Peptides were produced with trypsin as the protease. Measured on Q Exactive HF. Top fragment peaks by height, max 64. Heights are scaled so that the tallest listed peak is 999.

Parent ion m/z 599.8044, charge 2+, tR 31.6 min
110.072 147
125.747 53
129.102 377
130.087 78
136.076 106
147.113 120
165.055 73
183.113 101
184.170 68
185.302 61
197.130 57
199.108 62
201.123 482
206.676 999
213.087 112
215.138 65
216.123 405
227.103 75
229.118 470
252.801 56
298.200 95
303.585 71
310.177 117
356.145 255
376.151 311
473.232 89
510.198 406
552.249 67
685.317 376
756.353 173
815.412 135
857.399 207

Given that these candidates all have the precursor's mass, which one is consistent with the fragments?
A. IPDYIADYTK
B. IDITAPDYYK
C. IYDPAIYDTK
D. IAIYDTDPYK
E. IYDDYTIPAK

The peptide is IDITAPDYYK (B). Per candidate, the matched b and y ions number 1 for A, 7 for B, 1 for C, 2 for D and 1 for E.

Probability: 0.99
Assignments: y1-H2O (129.10), y1-NH3 (130.09), Y immonium (136.08), y1 (147.11), a2 (201.12), b2 (229.12), y2 (310.18), internal PDY (376.15), y3 (473.23), y5 (685.32), y6 (756.35), y7 (857.40)